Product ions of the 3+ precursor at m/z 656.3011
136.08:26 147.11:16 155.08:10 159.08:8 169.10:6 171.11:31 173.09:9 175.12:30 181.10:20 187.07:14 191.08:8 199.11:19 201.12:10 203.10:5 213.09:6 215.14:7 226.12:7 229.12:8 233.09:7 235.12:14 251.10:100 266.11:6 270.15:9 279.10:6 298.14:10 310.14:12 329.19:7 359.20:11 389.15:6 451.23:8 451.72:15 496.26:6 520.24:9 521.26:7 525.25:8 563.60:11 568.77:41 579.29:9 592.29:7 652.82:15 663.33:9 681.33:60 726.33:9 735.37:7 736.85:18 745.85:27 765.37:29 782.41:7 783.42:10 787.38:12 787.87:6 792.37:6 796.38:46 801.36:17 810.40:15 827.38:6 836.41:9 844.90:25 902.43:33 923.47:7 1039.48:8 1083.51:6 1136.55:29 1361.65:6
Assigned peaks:
175.12 y1
451.23 y3
226.12 y3²⁺
579.29 y4
765.37 y5
902.43 y6
451.72 y6²⁺
1039.48 y7
520.24 y7²⁺
1136.55 y8
568.77 y8²⁺
652.82 y10²⁺
1361.65 y11
681.33 y11²⁺
745.85 y12²⁺
796.38 y13²⁺
844.90 y14²⁺
563.60 y14³⁺
279.10 b2
736.85 y12-H2O²⁺
787.38 y13-H2O²⁺
787.87 y13-NH3²⁺
251.10 a2
155.08 internal-GP
159.08 internal-EG-CO
169.10 internal-PA
171.11 internal-PT-CO
181.10 internal-PT-H2O
187.07 internal-EG
199.11 internal-PT
235.12 internal-PH
136.08 Imm-Y
Suggested sequence: DYPTEGPAPHHWQFER, probability 99%
Modified residues: none; Chemical formula: C90H119N25O26; Theoretical neutral mass: 1965.8758 Da; Explained intensity: 72%; Bond coverage: 12 of 15; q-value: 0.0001; Source protein: NADH dehydrogenase [ubiquinone] 1 beta subcomplex subunit 5, mitochondrial (ndub-5, H2KYV1); Protein positions: 84-99; Species: Caenorhabditis elegans; Neutral mass: 1965.881 Da; Residues whose order the peaks leave open: D1-Y2, P7-A8, F14-E15

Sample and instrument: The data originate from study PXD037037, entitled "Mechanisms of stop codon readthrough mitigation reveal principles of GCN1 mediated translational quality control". Species listed for the study: Caenorhabditis elegans and Homo sapiens. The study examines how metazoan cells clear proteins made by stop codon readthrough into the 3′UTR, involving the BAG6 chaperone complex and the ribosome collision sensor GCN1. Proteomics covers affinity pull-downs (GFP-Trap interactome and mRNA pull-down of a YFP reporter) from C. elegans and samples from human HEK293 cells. The digestion used trypsin. Acquired on Q Exactive HF with HCD.